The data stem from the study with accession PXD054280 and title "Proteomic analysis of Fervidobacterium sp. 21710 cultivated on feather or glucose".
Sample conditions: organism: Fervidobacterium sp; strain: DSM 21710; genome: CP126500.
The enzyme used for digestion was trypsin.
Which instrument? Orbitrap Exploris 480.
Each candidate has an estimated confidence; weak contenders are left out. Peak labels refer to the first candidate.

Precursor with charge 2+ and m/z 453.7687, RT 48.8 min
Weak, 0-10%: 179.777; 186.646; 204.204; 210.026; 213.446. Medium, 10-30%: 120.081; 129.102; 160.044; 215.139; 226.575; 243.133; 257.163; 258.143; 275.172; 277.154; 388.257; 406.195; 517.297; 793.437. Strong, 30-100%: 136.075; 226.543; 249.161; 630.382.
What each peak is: 275.17 = y(2) +QK, 388.26 = y(3) +I, 517.30 = y(4) +Q(deam), 630.38 = y(5) +L, 793.44 = y(6) +Y, 277.15 = b(2) +LY, 129.10 = y(1)-H2O, 257.16 = y(2)-H2O, 258.14 = y(2)-NH3, 249.16 = a(2), 215.14 = LQ(deam)-CO internal, 243.13 = LQ(deam) internal, 406.20 = YLQ(deam) internal, 136.08 = immonium Y
Top candidate: LYLQ(deam)IQK (confident, 99%)
Mods: deamidation on Q4 | Formula: C43H71N9O12 | Precursor mass error: +0.7 ppm | Intensity explained: 65% | Bonds covered: 5 of 6 | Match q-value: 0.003 | Neutral mass: 905.523 Da